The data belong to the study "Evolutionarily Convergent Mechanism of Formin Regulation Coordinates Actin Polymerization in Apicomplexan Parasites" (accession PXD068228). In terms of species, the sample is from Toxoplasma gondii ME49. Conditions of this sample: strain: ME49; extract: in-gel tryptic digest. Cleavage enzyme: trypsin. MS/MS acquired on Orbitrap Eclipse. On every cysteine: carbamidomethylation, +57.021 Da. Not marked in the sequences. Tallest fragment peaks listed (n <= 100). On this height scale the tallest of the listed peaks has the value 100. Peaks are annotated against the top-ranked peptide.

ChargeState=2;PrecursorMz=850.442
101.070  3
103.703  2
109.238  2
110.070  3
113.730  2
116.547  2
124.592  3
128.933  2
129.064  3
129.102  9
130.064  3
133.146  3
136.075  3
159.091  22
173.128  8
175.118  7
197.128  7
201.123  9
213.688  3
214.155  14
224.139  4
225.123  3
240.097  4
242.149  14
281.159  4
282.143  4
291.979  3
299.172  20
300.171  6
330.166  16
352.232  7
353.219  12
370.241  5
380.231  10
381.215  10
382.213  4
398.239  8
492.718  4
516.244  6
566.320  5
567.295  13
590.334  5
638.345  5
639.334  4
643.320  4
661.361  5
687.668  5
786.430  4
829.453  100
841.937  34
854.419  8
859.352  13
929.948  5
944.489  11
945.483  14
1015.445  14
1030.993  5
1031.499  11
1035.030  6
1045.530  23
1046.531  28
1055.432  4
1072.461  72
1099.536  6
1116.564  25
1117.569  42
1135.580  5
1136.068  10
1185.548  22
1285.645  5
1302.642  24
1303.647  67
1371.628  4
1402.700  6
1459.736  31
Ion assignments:
ion	m/z
y1 +R	175.118
y6	590.334
y7 +A	661.361
y9 +PA	829.453
y10 +D	944.489
y11 +T	1045.530
y12 +A	1116.564
y13 +W	1302.642
b2 +QL	242.149
b3 +G	299.172
b4 +V	398.239
y12-NH3	1099.536
y13-NH3²⁺	643.320
b2-H2O	224.139
b2-NH3	225.123
b3-H2O	281.159
b3-NH3	282.143
b4-H2O	380.231
b4-NH3	381.215
b5-NH3	567.295
a1	101.070
a2	214.155
precursor-NH3²⁺	841.937
int. AG	129.064
W immonium	159.091
y11 M+1	1046.531
Candidate peptides:
- QLGVWATDPAAGSGTIR (confidence 0.99)
PTMs: none
Calculated monoisotopic mass: 1698.8689 Da
Share of listed intensity explained: 45%
Cleavages seen: 10 of 16
Protein's organism: Toxoplasma gondii
Residues the ladder does not order: Q1-L2, P9-A10, G12-I16